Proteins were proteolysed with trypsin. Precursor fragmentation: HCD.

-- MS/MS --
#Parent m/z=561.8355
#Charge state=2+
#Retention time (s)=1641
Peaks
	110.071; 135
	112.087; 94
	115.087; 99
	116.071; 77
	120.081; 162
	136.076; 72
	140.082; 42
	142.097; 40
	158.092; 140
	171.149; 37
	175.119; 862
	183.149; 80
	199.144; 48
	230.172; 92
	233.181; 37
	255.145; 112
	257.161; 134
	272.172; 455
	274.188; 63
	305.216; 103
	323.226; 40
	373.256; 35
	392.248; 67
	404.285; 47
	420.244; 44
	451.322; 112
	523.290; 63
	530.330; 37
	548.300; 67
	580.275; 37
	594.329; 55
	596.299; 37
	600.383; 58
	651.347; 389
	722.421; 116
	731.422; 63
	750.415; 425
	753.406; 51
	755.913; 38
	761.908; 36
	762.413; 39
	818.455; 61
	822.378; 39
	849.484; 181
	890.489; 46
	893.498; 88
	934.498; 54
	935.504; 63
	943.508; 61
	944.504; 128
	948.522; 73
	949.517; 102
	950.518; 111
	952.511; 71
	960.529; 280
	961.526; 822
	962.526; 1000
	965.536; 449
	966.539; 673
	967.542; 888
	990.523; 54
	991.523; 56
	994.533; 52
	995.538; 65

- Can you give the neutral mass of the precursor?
  Neutral mass: 1121.656 Da; formula: (m/z − 1.00728) × 2.

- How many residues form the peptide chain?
  8 residues.

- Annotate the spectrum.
  y1 (175.12), y2 (274.19), y3 (373.26), y6 (600.38), y7 (731.42), b1 (392.25), b2 (523.29), b3 (594.33), b4 (651.35), b5 (750.42), b6 (849.48), y1-17 (158.09), y2-17 (257.16), a5 (722.42), immonium R-17 (112.09), whole tag (305.22)

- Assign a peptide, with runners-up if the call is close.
  (tmtpro)-SMAGVVVR (prob. 0.99)

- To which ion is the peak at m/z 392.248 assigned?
  mz=392.248; ion=b1; description=the first residue (S), charge 1+